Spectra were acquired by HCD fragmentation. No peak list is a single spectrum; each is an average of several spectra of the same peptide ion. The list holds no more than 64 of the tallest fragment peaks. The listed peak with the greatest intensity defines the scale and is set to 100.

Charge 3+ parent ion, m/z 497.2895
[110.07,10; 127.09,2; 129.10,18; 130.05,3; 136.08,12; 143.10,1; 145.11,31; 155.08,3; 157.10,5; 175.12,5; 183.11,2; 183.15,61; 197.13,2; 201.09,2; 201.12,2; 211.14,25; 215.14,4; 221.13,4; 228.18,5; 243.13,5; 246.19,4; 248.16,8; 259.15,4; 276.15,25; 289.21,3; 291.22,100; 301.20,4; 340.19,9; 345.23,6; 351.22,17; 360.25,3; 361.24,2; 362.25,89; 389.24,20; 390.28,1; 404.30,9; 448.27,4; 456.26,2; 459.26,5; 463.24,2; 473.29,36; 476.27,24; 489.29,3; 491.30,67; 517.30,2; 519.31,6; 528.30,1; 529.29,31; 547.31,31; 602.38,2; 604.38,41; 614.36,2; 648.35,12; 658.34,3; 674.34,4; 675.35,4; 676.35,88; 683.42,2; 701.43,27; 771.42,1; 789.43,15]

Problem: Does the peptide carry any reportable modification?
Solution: Yes. On the peptide: an iTRAQ 4-plex tag on the N-terminus and an iTRAQ 4-plex tag on K11.

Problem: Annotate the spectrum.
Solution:
mz,ion
291.22,y1+ +K(itraq4)
362.25,y2+ +A
491.30,y3+ +E
604.38,y4+ +L
701.43,y5+ +P
351.22,y5++
276.15,b1+ +(itraq4)-M
389.24,b2+ +L
476.27,b3+ +S
547.31,b4+ +A
676.35,b5+ +E
789.43,b6+ +L
345.23,y2-NH3+
473.29,y3-H2O+
683.42,y5-H2O+
529.29,b4-H2O+
658.34,b5-H2O+
771.42,b6-H2O+
248.16,a1+
361.24,a2+
448.27,a3+
519.31,a4+
648.35,a5+
183.11,int(LS-H2O)
183.15,int(LP-CO)
201.09,int(AE)
201.12,int(LS)
211.14,int(LP)
215.14,int(EL-CO)
243.13,int(EL)
340.19,int(ELP)
145.11,tag ion

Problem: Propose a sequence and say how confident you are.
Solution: (itraq4)-MLSAELPLEAK(itraq4) (near certain)

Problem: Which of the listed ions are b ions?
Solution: b1, b2, b3, b4, b5 and b6.

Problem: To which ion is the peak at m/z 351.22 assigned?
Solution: m/z 351.22 = y5++; the last 5 residues (PLEAK), charge 2+.

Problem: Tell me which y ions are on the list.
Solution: y1, y2, y3, y4 and y5.